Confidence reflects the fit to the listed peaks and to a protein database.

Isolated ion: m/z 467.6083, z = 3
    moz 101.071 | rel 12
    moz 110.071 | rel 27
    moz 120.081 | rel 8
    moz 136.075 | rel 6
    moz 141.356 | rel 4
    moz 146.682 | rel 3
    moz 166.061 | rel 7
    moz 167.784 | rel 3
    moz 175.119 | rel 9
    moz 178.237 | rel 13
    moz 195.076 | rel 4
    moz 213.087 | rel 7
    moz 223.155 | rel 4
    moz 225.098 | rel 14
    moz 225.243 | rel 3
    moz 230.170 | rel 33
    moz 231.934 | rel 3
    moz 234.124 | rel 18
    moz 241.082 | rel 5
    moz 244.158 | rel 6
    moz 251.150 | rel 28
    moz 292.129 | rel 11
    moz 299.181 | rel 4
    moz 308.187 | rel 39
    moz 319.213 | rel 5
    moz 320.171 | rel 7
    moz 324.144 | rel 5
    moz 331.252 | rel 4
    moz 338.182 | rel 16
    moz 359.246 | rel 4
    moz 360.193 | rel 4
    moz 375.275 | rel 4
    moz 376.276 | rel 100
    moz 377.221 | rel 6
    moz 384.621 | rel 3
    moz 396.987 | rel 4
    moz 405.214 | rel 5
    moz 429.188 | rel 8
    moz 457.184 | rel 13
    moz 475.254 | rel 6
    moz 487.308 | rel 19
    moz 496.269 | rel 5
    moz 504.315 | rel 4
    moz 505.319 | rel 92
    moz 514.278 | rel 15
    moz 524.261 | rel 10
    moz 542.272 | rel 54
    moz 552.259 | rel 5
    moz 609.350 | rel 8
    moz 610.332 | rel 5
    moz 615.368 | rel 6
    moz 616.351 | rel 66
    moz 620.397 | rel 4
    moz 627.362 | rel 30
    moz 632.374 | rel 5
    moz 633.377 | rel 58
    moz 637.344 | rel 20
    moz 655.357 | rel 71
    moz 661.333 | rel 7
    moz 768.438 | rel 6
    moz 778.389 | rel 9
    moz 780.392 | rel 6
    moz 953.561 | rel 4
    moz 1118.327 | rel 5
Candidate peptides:
1. IHSFGLIQEK[TMT6plex], probability 99%
Mods: a TMT 6/10/11-plex tag on K10
Formula: C62[13C]4H106N15[15N]O17
Calculated monoisotopic mass: 1399.8026 Da
Precursor error: +0.3 ppm
Explained intensity: 80%
Bonds covered: 7 of 9
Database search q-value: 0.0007
Observed mass: 1399.803 Da
Labelled peaks:
    moz 101.071 | rel 12 | label Q immonium
    moz 110.071 | rel 27 | label H immonium
    moz 120.081 | rel 8 | label F immonium
    moz 136.075 | rel 6 | label n/a
    moz 141.356 | rel 4 | label n/a
    moz 146.682 | rel 3 | label n/a
    moz 166.061 | rel 7 | label n/a
    moz 167.784 | rel 3 | label n/a
    moz 175.119 | rel 9 | label n/a
    moz 178.237 | rel 13 | label n/a
    moz 195.076 | rel 4 | label n/a
    moz 213.087 | rel 7 | label n/a
    moz 223.155 | rel 4 | label a_2
    moz 225.098 | rel 14 | label internal HS
    moz 225.243 | rel 3 | label n/a
    moz 230.170 | rel 33 | label intact tag
    moz 231.934 | rel 3 | label n/a
    moz 234.124 | rel 18 | label b_4-18(2+)
    moz 241.082 | rel 5 | label n/a
    moz 244.158 | rel 6 | label y_2-18(2+)
    moz 251.150 | rel 28 | label b_2
    moz 292.129 | rel 11 | label internal SFG
    moz 299.181 | rel 4 | label n/a
    moz 308.187 | rel 39 | label y_3-18(2+)
    moz 319.213 | rel 5 | label n/a
    moz 320.171 | rel 7 | label b_3-18
    moz 324.144 | rel 5 | label n/a
    moz 331.252 | rel 4 | label n/a
    moz 338.182 | rel 16 | label b_3
    moz 359.246 | rel 4 | label y_1-17
    moz 360.193 | rel 4 | label n/a
    moz 375.275 | rel 4 | label n/a
    moz 376.276 | rel 100 | label y_1
    moz 377.221 | rel 6 | label n/a
    moz 384.621 | rel 3 | label n/a
    moz 396.987 | rel 4 | label n/a
    moz 405.214 | rel 5 | label internal SFGL
    moz 429.188 | rel 8 | label internal HSFG
    moz 457.184 | rel 13 | label n/a
    moz 475.254 | rel 6 | label n/a
    moz 487.308 | rel 19 | label y_2-18
    moz 496.269 | rel 5 | label n/a
    moz 504.315 | rel 4 | label n/a
    moz 505.319 | rel 92 | label y_2
    moz 514.278 | rel 15 | label a_5
    moz 524.261 | rel 10 | label b_5-18
    moz 542.272 | rel 54 | label b_5
    moz 552.259 | rel 5 | label n/a
    moz 609.350 | rel 8 | label n/a
    moz 610.332 | rel 5 | label n/a
    moz 615.368 | rel 6 | label y_3-18
    moz 616.351 | rel 66 | label y_3-17
    moz 620.397 | rel 4 | label n/a
    moz 627.362 | rel 30 | label a_6
    moz 632.374 | rel 5 | label n/a
    moz 633.377 | rel 58 | label y_3
    moz 637.344 | rel 20 | label b_6-18
    moz 655.357 | rel 71 | label b_6
    moz 661.333 | rel 7 | label n/a
    moz 768.438 | rel 6 | label b_7
    moz 778.389 | rel 9 | label n/a
    moz 780.392 | rel 6 | label n/a
    moz 953.561 | rel 4 | label n/a
    moz 1118.327 | rel 5 | label n/a

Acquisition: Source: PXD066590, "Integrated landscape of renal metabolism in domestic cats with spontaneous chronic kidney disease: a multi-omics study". The biological material was derived from Felis catus. The protease used was trypsin. The mass spectrometer was Orbitrap Fusion Lumos.